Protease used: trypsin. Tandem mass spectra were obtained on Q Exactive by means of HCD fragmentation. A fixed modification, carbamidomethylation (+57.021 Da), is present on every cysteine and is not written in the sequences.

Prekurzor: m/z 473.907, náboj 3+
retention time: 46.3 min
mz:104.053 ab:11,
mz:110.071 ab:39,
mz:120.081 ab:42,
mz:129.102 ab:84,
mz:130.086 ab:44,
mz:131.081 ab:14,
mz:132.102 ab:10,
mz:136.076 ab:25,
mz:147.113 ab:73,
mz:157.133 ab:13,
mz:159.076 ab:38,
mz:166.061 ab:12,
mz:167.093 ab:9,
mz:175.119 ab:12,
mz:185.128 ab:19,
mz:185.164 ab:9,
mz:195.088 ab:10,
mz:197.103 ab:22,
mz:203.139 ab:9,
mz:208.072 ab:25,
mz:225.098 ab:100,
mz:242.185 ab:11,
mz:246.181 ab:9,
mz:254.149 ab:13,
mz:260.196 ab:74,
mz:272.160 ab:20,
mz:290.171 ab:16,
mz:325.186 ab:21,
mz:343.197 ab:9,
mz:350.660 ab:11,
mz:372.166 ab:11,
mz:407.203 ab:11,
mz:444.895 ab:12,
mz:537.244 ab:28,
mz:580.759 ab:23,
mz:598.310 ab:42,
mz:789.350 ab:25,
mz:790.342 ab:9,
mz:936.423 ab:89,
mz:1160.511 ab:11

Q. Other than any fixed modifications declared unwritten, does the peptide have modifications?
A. No, nothing to report.

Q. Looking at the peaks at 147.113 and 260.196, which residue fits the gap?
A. Taking the difference yields 113.083, in agreement with leucine or isoleucine (L/I), residue mass 113.084.

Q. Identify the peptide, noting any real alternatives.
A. SHFGRDLMTDLK
Reliability: almost certain, 99%

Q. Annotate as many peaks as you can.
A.
147.113	y1
260.196	y2
598.310	y10^2
444.895	y11^3
225.098	b2
372.166	b3
350.660	b6^2
407.203	b7^2
1160.511	b10
580.759	b10^2
129.102	y1-H2O
130.086	y1-NH3
242.185	y2-H2O
197.103	a2
104.053	M immonium
110.071	H immonium
120.081	F immonium